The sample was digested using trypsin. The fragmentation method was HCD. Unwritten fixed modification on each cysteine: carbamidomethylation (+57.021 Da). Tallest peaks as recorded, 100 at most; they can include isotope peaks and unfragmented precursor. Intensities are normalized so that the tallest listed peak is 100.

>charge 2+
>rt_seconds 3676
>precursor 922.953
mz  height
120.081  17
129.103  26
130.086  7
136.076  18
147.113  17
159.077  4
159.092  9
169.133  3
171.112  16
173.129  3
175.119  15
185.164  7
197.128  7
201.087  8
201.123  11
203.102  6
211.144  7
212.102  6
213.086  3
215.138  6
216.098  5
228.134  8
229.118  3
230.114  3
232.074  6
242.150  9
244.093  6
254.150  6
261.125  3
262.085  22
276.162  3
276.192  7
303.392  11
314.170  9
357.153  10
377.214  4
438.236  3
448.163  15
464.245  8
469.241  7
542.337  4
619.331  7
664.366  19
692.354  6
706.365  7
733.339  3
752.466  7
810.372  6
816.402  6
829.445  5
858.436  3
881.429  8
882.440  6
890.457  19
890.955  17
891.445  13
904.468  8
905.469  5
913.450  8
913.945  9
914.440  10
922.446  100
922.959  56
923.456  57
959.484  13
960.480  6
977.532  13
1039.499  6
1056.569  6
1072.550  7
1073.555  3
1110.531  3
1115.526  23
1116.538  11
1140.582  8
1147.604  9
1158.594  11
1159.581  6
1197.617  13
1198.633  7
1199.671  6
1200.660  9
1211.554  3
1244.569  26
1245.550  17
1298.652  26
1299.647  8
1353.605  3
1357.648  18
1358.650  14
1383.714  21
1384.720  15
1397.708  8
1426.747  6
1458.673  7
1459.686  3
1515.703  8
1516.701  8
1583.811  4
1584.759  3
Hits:
* TCWVTGYGTLSSGGSLAK | very likely
Modified residues: only the fixed ones | Chemical formula: C80H125N21O27S | Monoisotopic mass: 1843.8774 Da | Matched intensity: 20% | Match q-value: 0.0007 | Measured neutral mass: 1843.891 Da | Order not shown by the fragments: T1-C2, G8-L10, S12-A17
Identified fragments: y1+ at 147.113 | y7+ at 619.331 | y8+ at 706.365 | y11+ at 977.532 | y12+ at 1140.582 | y13+ at 1197.617 | y14+ at 1298.652 | y15+ at 1397.708 | y16+ at 1583.811 | b2+ at 262.085 | b3+ at 448.163 | y1-H2O+ at 129.103 | y1-NH3+ at 130.086 | y2-NH3+ at 201.123 | imm Y at 136.076 | imm W at 159.092 | y14+ M+1 at 1299.647